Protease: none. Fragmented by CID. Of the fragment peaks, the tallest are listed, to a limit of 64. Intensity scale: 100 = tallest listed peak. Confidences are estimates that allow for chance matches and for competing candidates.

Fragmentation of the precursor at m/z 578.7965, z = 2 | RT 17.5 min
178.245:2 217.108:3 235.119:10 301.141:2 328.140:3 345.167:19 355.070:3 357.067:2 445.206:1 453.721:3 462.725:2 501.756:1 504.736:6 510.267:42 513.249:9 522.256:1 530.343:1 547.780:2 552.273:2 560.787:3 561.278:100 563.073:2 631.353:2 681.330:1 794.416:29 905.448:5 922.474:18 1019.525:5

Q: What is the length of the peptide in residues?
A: 9 residues.

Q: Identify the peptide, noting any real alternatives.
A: HPQYNQRTI
Probability correct: 99%

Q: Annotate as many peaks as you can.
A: 631.353 -> y5, 794.416 -> y6 +Y, 922.474 -> y7 +Q, 1019.525 -> y8 +P, 510.267 -> y8++, 235.119 -> b2 +HP, 462.725 -> b7++, 513.249 -> b8++ +T, 905.448 -> y7-NH3, 501.756 -> y8-NH3++, 217.108 -> b2-H2O, 345.167 -> b3-H2O, 453.721 -> b7-H2O++, 504.736 -> b8-NH3++